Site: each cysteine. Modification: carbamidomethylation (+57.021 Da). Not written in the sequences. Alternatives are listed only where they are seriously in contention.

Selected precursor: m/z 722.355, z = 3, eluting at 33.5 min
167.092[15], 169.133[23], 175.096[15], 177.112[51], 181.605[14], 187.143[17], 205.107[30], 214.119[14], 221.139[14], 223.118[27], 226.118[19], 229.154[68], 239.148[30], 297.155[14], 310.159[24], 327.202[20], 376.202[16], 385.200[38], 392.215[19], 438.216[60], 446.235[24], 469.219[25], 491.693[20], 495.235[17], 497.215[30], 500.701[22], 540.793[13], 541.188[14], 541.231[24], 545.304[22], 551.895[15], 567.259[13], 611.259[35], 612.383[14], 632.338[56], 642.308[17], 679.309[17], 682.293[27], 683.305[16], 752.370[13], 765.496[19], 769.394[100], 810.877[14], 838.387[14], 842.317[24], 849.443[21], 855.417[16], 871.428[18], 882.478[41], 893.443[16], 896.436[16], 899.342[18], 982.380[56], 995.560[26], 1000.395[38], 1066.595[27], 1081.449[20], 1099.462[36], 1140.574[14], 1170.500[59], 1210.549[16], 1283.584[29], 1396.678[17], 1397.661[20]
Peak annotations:
m/z 385.200: y7++
m/z 446.235: y4
m/z 469.219: a4
m/z 491.693: b9-H2O++
m/z 497.215: b4
m/z 500.701: b9++
m/z 541.231: b10-H2O++
m/z 545.304: y5
m/z 611.259: b5
m/z 632.338: y6
m/z 682.293: b6
m/z 752.370: y7-NH3
m/z 769.394: y7
m/z 810.877: b15++
m/z 842.317: b7
m/z 882.478: y8
m/z 899.342: b8
m/z 982.380: b9-H2O
m/z 995.560: y9
m/z 1000.395: b9
m/z 1066.595: y10
m/z 1081.449: b10-H2O
m/z 1099.462: b10
m/z 1170.500: b11
m/z 1283.584: b12
m/z 1396.678: b13
Peptide candidates:
  (-17.03)-QFTHNACGTVALIHSVANNK	0.99
Calculated monoisotopic mass: 2164.0484 Da
Bonds covered: 13 of 19
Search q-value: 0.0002
Protein match: Ubiquitin carboxyl-terminal hydrolase (Uch, P35122)
Position in protein: 87-106
Residues the ladder does not order: Q1-H4, A17-K20

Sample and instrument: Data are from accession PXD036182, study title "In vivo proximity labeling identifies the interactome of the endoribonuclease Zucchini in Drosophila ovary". The sample analysed here came from Drosophila melanogaster. Experimental condition: material: ovary; extract: streptavidin-enriched biotinylated peptides. Digestion: trypsin. Mass spectrometer Orbitrap Eclipse, fragmentation HCD.